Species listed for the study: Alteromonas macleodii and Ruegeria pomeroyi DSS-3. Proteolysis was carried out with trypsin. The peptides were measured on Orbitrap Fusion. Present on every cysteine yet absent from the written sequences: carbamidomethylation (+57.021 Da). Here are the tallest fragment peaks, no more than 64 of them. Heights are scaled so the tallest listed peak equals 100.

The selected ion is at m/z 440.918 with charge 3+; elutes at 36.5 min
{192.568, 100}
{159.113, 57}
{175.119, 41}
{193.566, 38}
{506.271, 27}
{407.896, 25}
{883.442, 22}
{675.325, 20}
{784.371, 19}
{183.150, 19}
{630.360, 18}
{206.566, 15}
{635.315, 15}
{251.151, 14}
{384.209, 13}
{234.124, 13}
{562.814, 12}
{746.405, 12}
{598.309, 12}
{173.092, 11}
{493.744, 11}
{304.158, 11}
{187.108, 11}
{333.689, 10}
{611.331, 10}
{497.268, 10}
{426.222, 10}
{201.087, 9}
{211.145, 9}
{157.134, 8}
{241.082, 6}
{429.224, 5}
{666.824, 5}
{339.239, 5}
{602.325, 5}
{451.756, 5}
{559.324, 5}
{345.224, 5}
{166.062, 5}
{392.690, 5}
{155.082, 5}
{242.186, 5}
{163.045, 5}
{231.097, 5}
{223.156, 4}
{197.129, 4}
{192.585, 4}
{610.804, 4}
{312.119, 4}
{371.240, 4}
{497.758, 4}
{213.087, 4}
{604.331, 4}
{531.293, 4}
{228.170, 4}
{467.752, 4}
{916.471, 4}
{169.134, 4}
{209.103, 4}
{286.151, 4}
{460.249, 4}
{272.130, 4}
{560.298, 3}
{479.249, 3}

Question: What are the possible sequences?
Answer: VPLKVGETAHNR - 99%

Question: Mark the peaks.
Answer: 169.13 is a2 | 175.12 is y1 | 197.13 is b2 | 211.15 is b4-NH3^2 | 339.24 is int. PLK | 392.69 is y7^2 | 407.90 is y11^3 | 426.22 is y3 | 479.25 is y4-H2O | 497.76 is y9-NH3^2 | 506.27 is y9^2 | 562.81 is y10^2 | 598.31 is y5 | 784.37 is y7 | 883.44 is y8